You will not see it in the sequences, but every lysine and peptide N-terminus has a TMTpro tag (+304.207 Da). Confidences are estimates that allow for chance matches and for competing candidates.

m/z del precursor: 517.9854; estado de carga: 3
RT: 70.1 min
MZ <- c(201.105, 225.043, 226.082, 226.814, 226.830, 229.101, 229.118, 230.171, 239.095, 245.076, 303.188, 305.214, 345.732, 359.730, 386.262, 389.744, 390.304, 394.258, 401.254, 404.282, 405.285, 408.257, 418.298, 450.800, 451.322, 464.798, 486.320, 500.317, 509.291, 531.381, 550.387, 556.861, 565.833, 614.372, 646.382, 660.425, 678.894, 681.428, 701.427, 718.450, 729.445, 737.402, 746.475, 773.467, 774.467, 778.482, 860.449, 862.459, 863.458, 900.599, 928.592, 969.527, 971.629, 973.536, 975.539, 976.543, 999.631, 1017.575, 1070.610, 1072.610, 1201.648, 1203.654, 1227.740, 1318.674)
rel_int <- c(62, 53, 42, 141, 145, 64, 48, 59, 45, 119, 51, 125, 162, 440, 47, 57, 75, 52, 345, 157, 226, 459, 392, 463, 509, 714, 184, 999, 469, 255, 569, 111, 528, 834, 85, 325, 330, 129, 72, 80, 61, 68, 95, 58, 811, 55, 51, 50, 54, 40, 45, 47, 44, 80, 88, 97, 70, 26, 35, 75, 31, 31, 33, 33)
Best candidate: IIENPMVK
How sure: 0.99
Molecular formula: C58[13C]14H124N12[15N]4O18S; Matched intensity: 28%; Protein: DNA polymerase III subunit gamma/tau (dnaX, Q6MH32); Residues: 593-600; Organism: Bdellovibrio bacteriovorus; Measured neutral mass: 1550.934 Da; Residues whose order the peaks leave open: none
Interpreted peaks:
774.467 b4
550.387 y2
451.322 y1
418.298 b1
660.425 b3
531.381 b2
681.428 y3
305.214 intact tag
746.475 a4
390.304 a1
389.744 y4++
778.482 y4
Probable co-eluting peptide: RGSLPIALDEVITDGHKR (5+), giving b4 718.450, b6 928.592, b7 999.631, y6 1017.575, b9 1227.740

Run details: Species of origin: Bdellovibrio bacteriovorus HD100. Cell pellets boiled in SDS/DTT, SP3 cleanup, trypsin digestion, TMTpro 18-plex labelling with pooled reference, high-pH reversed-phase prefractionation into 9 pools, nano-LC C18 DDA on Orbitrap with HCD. Conditions of this sample: strain: HD100 and K-12 MG1655; material: cell pellet; genotype: wild type; medium: Ca/HEPES buffer. The sample was digested using trypsin. The instrument used was Orbitrap Fusion Lumos.